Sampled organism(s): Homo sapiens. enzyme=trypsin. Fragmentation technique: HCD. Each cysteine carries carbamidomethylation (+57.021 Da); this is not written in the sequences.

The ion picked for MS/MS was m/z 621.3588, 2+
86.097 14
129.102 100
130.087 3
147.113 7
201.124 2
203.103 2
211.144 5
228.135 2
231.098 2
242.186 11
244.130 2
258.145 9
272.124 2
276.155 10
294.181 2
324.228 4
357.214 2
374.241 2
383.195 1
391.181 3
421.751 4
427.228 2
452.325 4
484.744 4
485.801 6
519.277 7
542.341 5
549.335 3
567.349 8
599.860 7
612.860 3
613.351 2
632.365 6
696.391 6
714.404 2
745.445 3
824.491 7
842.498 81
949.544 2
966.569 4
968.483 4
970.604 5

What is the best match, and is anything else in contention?
(carb)-DIKPIIKDEK
Match probability: 99%

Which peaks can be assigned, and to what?
86.097 imm. L/I; 129.102 y1-H2O; 130.087 y1-NH3; 147.113 y1; 211.144 PI internal; 242.186 IK internal; 244.130 a2; 258.145 y2-H2O; 272.124 b2; 276.155 y2; 324.228 PII internal; 357.214 IKD internal; 383.195 b3-NH3; 391.181 y3; 421.751 y7++; 452.325 IKPI internal; 485.801 y8++; 519.277 y4; 542.341 y9++; 567.349 PIIKD internal; 632.365 y5; 696.391 PIIKDE internal; 745.445 y6; 824.491 y7-H2O; 842.498 y7; 949.544 b8-NH3; 966.569 b8; 970.604 y8

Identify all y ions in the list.
y1, y2, y3, y4, y5, y6, y7, y8 and y9.